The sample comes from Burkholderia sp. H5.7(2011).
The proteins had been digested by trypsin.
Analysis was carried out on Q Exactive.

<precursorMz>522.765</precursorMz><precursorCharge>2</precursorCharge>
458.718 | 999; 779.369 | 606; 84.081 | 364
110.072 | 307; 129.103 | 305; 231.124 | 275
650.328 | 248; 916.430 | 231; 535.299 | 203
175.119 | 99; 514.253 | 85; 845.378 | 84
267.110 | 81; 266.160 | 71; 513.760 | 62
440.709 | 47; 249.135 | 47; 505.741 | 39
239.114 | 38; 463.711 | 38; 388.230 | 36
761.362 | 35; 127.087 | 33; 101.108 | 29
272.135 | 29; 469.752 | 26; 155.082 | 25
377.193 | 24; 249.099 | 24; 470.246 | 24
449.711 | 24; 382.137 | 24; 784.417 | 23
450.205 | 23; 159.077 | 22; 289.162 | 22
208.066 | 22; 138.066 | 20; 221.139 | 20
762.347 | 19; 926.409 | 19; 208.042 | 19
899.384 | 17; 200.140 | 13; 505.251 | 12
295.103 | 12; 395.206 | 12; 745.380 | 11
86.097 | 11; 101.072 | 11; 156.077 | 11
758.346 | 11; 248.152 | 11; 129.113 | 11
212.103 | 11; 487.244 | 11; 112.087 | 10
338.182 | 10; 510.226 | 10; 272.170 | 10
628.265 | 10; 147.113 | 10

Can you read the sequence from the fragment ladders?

A precursor at m/z 522.765 with charge 2+ means a neutral mass of 1043.515 Da.

Take water plus a proton (19.018) as the start and read the y series from the C-terminus:
y1 175.119: +156.101 = R
y2 289.162: +114.043 = N
y3 388.230: +99.068 = V
y4 535.299: +147.069 = F
y5 650.328: +115.029 = D
y6 779.369: +129.041 = E
y7 916.430: +137.061 = H
Remaining mass between the last y ion and MH+: 128.09 = K

Starting from a proton (1.007), the b series reads from the N-terminus:
b2 266.160: +265.153 = a mass that would fit H + K
b3 395.206: +129.046 = E

The spectrum matches KHEDFVNR, whose calculated mass is 1043.515 Da.

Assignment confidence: very strong
Peaks accounted for: 175.119 (y1), 289.162 (y2), 388.230 (y3), 535.299 (y4), 650.328 (y5), 779.369 (y6), 916.430 (y7), 458.718 (y7^2), 266.160 (b2), 395.206 (b3), 272.135 (y2-NH3), 761.362 (y6-H2O), 762.347 (y6-NH3), 449.711 (y7-H2O^2), 450.205 (y7-NH3^2), 248.152 (b2-H2O), 249.135 (b2-NH3), 377.193 (b3-H2O), 101.108 (a1), 513.760 (parent-H2O^2), 514.253 (parent-NH3^2), 239.114 (HE-CO internal), 249.099 (HE-H2O internal), 267.110 (HE internal), 382.137 (HED internal), 84.081 (immonium K-NH3), 110.072 (immonium H), 112.087 (immonium R-NH3), 129.113 (immonium R)